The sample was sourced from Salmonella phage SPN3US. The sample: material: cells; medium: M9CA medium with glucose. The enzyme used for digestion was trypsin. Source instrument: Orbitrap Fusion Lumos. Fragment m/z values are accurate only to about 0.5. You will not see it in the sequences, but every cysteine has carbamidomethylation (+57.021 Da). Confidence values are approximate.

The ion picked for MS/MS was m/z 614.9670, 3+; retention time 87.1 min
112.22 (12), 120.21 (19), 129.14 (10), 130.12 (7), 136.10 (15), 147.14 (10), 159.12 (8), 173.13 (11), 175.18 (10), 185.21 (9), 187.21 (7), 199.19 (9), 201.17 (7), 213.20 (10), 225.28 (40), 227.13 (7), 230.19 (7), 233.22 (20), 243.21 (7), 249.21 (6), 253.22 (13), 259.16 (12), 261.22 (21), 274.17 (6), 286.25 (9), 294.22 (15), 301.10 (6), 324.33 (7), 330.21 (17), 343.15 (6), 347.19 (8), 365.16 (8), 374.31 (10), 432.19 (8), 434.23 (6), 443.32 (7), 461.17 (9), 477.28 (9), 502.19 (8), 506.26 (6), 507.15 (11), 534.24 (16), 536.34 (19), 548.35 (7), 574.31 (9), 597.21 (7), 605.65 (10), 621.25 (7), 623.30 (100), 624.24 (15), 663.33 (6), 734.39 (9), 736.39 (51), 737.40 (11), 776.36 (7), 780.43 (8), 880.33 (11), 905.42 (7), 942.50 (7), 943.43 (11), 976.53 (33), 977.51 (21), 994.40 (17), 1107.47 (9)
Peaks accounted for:
m/z 147.14: y1
m/z 294.22: y2
m/z 365.16: y3
m/z 536.34: y5
m/z 623.30: y6
m/z 736.39: y7
m/z 261.22: b2
m/z 374.31: b3
m/z 534.24: b4
m/z 880.33: b7
m/z 994.40: b8
m/z 1107.47: b9
m/z 129.14: y1-H2O
m/z 347.19: y3-H2O
m/z 461.17: y4-H2O
m/z 243.21: b2-H2O
m/z 233.22: a2
m/z 506.26: a4
m/z 120.21: imm. F
m/z 624.24: y6 M+1
m/z 737.40: y7 M+1
ID: LFLCCADNLISGNAFK, 0.99
Modifications: only the fixed ones | Elemental formula: C81H127N21O24S2 | Monoisotopic mass: 1841.8804 Da | Matched intensity: 47% | Backbone bonds with an ion: 11 of 15 | Neutral mass: 1841.879 Da | Stretches of unproven order: L1-F2, C5-D7, G12-N13